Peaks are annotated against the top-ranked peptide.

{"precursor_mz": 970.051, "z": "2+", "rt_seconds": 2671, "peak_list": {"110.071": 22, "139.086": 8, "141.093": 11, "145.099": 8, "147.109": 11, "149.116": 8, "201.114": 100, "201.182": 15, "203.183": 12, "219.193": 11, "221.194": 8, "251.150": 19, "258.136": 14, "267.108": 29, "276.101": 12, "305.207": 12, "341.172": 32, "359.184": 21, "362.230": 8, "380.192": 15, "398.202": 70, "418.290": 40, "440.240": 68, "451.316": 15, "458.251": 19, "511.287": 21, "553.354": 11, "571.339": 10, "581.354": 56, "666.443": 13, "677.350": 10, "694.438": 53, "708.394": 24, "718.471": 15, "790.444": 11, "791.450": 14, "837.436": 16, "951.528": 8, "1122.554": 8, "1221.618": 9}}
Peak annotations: y1 at 451.316; y4 at 718.471; b1 at 362.230; b3 at 677.350; b4 at 790.444; b7 at 1122.554; b8 at 1221.618
Proposed peptide: [iTRAQ8plex]-GWEITC[Carbamidomethyl]AVPVAK[iTRAQ8plex]
Chance of being right: 0.55
Lower-ranked matches: [iTRAQ8plex]-GWELTC[Carbamidomethyl]AVPVAK[iTRAQ8plex] (0.30)
The I/L forms fit the peaks equally well.
Measured neutral mass: 1938.087 Da

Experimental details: The biological source of the sample is Penaeus vannamei. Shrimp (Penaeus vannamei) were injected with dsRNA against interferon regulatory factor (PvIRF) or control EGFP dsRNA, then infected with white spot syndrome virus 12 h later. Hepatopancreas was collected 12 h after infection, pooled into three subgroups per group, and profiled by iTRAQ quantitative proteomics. The sample: material: hepatopancreas; treatment: white spot syndrome virus infection; time: 12 h post infection. Proteins were digested with trypsin. Spectra from Q Exactive HF.